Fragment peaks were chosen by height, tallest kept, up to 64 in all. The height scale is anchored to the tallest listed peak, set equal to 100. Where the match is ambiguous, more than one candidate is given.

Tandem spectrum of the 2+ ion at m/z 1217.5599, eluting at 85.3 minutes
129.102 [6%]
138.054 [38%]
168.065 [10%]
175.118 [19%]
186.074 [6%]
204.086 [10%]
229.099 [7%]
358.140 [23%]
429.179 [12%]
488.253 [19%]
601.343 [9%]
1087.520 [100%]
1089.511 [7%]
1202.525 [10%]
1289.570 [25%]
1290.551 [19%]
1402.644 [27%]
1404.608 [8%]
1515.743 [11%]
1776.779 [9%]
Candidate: GATPMEAC[Carbamidomethyl]TIISDPTC[Carbamidomethyl]QIAQNR, 90%
Elemental formula: C98H164N30O36S3 | Theoretical neutral mass: 2433.1087 Da | Error: -1.4 ppm | Share of listed intensity explained: 58% | Cleavages seen: 5 of 21 | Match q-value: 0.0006 | Protein's organism: Mus musculus | Neutral mass: 2433.105 Da | Order not shown by the fragments: G1-T9, S12-D13, P14-I18, A19-N21
Matched peaks: 175.118 = y1; 229.099 = internal PM; 358.140 = internal PME; 429.179 = internal PMEA; 488.253 = y4; 1087.520 = y9; 1289.570 = y11; 1515.743 = y13

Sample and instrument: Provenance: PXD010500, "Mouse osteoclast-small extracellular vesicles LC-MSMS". Sample species: Mus musculus. Proteolysis: trypsin. Analysis was carried out on Q Exactive.